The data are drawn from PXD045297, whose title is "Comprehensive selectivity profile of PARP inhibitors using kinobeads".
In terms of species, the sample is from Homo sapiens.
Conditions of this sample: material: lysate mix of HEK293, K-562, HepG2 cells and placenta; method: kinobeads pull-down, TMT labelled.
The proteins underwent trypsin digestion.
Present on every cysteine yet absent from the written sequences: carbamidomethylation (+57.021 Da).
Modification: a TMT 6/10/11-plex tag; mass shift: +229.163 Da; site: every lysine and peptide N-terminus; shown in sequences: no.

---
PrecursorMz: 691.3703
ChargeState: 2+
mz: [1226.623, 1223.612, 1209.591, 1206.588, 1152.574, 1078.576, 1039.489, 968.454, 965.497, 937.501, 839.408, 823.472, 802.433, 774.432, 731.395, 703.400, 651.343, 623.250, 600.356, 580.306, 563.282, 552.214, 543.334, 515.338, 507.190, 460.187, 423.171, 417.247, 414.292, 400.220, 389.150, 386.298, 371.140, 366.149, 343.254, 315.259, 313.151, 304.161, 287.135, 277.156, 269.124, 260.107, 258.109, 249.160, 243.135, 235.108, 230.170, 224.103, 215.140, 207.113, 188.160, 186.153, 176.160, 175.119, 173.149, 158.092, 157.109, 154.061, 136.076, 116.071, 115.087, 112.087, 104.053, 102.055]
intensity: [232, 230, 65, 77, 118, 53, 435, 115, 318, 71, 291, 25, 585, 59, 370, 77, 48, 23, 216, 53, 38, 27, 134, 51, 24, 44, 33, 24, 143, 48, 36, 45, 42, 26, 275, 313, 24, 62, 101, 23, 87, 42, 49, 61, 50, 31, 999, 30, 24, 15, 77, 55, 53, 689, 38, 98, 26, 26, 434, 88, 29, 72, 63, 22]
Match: IAEGMAYIER [0.99]
Chemical formula: C58[13C]4H101N14[15N]O18S | Calculated monoisotopic mass: 1380.7274 Da | Mass error: -1.0 ppm | Cleavages seen: 9 of 9 | Observed mass: 1380.726 Da | Termini: one end was not made by the enzyme | Order not fixed by the main ion series: none
What each peak is:
ion	m/z
E immonium	102.055
M immonium	104.053
R-NH3 immonium	112.087
Y immonium	136.076
y1-H2O	157.109
y1-NH3	158.092
y1	175.119
internal-AY-CO	207.113
internal-IE-CO	215.140
tag ion	230.170
internal-AY	235.108
internal-IE	243.135
internal-YI-CO	249.160
internal-AEG	258.109
internal-GMA	260.107
internal-YI	277.156
y2-NH3	287.135
y2	304.161
a1	315.259
b1	343.254
internal-MAY	366.149
a2	386.298
internal-AEGM	389.150
y3-NH3	400.220
b2	414.292
y3	417.247
internal-GMAY	423.171
a3	515.338
b3	543.334
y4-NH3	563.282
y4	580.306
b4	600.356
y5	651.343
a5	703.400
b5	731.395
a6	774.432
b6	802.433
y7	839.408
a7	937.501
b7	965.497
y8	968.454
y9	1039.489
b8	1078.576